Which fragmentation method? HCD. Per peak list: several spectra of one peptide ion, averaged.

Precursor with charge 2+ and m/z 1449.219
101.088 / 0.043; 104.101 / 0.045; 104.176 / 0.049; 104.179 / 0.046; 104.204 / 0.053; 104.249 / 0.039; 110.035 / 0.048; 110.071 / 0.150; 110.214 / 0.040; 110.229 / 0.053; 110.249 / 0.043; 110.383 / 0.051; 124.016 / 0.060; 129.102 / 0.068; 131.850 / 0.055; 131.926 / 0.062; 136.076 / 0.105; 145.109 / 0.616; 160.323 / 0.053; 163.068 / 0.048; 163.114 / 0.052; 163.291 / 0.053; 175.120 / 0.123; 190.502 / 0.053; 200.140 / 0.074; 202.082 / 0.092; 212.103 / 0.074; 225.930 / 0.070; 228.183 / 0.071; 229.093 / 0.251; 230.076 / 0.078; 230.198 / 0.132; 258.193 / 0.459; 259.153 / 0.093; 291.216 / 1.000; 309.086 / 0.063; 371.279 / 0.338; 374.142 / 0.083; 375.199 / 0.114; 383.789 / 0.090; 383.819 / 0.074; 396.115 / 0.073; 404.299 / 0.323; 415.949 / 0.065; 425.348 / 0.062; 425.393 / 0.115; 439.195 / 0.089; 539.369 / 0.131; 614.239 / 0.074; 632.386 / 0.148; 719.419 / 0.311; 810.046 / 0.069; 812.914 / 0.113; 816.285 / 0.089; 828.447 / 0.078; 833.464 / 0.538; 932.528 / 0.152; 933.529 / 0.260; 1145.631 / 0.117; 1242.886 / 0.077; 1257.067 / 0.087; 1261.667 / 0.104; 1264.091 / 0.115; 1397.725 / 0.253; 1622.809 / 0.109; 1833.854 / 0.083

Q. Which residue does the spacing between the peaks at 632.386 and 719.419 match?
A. The difference is 87.033, which corresponds to serine (S), residue mass 87.032.

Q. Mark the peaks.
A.
m/z 110.07: imm H
m/z 145.11: intact tag
m/z 202.08: NS internal
m/z 229.09: NN internal
m/z 230.08: ND internal
m/z 230.20: a1
m/z 258.19: b1
m/z 291.22: y1
m/z 371.28: b2
m/z 404.30: y2
m/z 539.37: b4
m/z 632.39: y4
m/z 719.42: y5
m/z 828.45: b6
m/z 833.46: y6
m/z 932.53: y7
m/z 1145.63: y9
m/z 1264.09: y21²⁺
m/z 1397.73: y11

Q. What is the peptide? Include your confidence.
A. (+144.10)-ILPAC(+57.02)EENDNSIHDNVVNSNNIK(+144.10) (confidence 99%)

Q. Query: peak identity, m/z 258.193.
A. Assignment for m/z 258.193: b1, i.e. the first residue (I), charge 1+.

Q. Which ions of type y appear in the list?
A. y1, y2, y4, y5, y6, y7, y9, y11 and y21.

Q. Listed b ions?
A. b1, b2, b4 and b6.